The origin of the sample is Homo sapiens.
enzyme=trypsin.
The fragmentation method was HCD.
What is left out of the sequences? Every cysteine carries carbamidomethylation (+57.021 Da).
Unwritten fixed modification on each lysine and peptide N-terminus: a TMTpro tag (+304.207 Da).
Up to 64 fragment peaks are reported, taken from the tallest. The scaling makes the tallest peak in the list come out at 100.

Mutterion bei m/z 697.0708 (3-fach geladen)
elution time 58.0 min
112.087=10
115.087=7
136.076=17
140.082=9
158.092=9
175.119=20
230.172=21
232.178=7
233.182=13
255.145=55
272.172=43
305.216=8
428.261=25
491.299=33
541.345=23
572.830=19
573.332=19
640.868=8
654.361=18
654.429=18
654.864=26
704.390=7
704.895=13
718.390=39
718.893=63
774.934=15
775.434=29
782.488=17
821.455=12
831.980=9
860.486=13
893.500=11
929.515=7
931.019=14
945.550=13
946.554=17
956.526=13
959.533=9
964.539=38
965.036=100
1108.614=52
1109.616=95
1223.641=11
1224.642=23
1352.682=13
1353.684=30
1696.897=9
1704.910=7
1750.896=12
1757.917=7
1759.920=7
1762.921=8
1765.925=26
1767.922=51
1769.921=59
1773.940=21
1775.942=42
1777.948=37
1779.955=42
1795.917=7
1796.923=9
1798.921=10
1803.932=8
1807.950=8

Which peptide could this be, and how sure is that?
KEDYYQILGVPR (99%)

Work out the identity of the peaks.
112.087: imm R-NH3
136.076: imm Y
158.092: y1-NH3
175.119: y1
255.145: y2-NH3
272.172: y2
305.216: intact tag
428.261: y4
491.299: b3++
541.345: y5
572.830: b4++
573.332: b4++ isotope
654.361: b5++
654.429: y6
654.864: b5++ isotope
718.390: b6++
718.893: b6++ isotope
774.934: b7++
782.488: y7
945.550: y8
1108.614: y9
1223.641: y10
1352.682: y11

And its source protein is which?
DnaJ homolog subfamily A member 3, mitochondrial (DNAJA3, Q96EY1), residues 91 to 102.

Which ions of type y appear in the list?
y1, y2, y4, y5, y6, y7, y8, y9, y10 and y11.

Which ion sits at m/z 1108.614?
At m/z 1108.614: y9, corresponding to the last 9 residues (YYQILGVPR), charge 1+.

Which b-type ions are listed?
b3, b4, b5, b6 and b7.